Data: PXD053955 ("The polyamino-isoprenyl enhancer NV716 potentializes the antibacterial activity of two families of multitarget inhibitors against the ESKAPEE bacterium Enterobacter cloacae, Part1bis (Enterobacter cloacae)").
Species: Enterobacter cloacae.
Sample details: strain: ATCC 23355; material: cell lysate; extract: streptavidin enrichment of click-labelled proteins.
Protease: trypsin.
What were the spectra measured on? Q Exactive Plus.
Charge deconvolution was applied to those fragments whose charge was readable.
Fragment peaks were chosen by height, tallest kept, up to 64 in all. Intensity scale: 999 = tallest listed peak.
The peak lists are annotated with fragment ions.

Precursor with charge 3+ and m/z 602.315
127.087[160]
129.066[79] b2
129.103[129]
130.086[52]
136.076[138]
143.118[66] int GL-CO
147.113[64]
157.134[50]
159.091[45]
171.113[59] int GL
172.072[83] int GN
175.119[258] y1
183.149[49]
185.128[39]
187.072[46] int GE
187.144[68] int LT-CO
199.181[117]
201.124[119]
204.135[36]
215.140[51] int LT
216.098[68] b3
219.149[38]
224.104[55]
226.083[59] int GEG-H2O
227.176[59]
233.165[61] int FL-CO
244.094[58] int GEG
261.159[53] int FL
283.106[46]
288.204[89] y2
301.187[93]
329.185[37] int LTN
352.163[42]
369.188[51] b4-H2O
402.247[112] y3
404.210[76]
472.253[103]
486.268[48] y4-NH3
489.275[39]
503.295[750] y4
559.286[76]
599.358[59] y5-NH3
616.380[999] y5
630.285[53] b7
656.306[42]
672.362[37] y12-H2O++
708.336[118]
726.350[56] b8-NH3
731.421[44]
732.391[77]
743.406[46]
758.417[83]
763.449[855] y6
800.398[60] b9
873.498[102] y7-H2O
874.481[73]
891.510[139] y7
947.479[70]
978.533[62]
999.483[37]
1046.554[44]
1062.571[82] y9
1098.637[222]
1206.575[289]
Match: GASK(carb)GEGLGNQFLTNIR
Reliability: likely, 70%
Not ruled out: (carb)-GASKGEGLGNQFLTNIR, unlikely, 20%
Precursor neutral mass: 1803.923 Da